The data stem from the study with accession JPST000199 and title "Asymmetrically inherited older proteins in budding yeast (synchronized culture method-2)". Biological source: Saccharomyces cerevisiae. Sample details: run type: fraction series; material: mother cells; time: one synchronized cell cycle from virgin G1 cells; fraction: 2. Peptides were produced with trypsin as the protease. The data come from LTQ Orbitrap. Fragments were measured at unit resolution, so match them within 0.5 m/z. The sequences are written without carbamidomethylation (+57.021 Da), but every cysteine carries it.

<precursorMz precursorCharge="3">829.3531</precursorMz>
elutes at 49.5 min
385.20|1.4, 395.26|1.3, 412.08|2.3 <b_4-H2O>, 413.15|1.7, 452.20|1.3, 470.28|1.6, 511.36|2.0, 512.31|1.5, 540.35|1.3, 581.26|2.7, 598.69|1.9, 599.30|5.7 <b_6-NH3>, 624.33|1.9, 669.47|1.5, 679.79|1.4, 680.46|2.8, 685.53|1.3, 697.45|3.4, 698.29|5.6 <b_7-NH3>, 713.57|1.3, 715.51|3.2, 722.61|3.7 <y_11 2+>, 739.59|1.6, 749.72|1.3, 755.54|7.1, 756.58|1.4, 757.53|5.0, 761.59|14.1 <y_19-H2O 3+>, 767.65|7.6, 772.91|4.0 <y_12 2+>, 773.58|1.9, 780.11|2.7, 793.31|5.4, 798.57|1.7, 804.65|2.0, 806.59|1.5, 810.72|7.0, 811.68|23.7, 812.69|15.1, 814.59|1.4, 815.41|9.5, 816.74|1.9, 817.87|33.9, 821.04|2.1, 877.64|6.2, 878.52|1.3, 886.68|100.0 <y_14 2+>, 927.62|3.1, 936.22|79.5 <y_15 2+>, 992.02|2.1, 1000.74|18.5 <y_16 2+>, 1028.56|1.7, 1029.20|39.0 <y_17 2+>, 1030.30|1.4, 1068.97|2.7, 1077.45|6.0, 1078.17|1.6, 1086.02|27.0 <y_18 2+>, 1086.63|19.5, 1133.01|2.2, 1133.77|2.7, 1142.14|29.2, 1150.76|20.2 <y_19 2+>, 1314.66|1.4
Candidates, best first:
  GEENGEVINTEEEEEEEHQQK	secure
Mods: none
Chemical formula: C99H152N28O47
Monoisotopic mass: 2485.0365 Da
Precursor mass error: +0.4 ppm
Explained intensity: 56%
Backbone bonds with an ion: 8 of 20
Residues the ladder does not order: G1-E2, I8-N9, E11-K21